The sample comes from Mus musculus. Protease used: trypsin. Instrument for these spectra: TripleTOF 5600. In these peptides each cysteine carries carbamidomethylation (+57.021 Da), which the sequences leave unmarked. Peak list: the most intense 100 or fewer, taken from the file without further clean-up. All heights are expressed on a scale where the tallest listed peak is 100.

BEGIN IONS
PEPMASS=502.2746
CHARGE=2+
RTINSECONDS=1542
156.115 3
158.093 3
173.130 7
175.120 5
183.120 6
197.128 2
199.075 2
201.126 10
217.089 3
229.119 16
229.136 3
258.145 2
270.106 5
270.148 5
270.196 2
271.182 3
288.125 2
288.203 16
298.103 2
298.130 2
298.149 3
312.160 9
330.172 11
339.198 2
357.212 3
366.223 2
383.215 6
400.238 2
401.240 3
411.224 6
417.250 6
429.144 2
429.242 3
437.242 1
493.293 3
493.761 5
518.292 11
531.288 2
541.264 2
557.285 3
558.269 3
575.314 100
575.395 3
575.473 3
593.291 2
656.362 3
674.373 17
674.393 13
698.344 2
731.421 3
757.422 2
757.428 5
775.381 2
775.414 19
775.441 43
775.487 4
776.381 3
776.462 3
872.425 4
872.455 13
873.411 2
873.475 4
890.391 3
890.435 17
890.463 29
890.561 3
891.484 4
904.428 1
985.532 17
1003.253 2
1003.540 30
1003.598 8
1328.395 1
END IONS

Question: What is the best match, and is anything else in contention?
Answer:
  IDTVGTEIR - confident, 99%

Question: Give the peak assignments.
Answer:
158.093 y1-NH3
175.120 y1
201.126 a2
229.119 b2
258.145 int(TVG)
270.196 y2-H2O
271.182 y2-NH3
288.203 y2
312.160 b3-H2O
330.172 b3
401.240 a4
411.224 b4-H2O
417.250 y3
429.242 b4
493.761 precursor-NH3 2+
518.292 y4
575.314 y5
656.362 y6-H2O
674.393 y6
698.344 b7-H2O
757.422 y7-H2O
775.441 y7
872.455 y8-H2O
890.463 y8

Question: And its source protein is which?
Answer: Myocilin (Myoc, O70624), residues 274 to 282; it is shared, with other genes numbering 1.

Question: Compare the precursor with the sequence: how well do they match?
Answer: The deviation from the calculated m/z of 502.2746 is +0.1 ppm.

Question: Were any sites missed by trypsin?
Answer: It has none.

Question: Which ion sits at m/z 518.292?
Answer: m/z 518.292 is y4: the last 4 residues (TEIR), charge 1+.